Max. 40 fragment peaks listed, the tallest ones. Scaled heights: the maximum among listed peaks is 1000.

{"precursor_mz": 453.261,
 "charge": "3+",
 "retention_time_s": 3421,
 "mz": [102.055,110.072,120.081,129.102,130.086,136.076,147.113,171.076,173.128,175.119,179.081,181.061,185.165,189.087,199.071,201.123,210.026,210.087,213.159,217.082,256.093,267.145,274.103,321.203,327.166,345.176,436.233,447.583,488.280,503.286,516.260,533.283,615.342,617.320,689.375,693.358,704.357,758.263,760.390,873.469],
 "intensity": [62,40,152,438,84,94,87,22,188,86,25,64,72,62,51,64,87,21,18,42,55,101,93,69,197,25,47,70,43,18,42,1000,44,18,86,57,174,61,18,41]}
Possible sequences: {"KVEKLQENIEK": 0.90}
Modifications: none | Formula: C59H104N16O20 | Monoisotopic mass: 1356.7613 Da | Cleavages seen: 5 of 10 | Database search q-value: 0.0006 | Neutral mass: 1356.761 Da
Peak labels: 129.102 [y(1)-H2O+], 147.113 [y(1)+], 130.086 [y(1)-NH3+], 447.583 [prec-NH3+++], 102.055 [imm. E], 615.342 [y(10)++], 873.469 [y(7)+], 760.390 [y(6)+], 503.286 [y(4)+]

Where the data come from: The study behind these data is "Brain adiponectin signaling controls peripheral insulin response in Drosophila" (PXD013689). Species of origin: Drosophila melanogaster. Sample details: material: whole larvae lysate; extract: anti-Myc immunoprecipitation. Proteins were subjected to digestion with trypsin. Spectra from Q Exactive.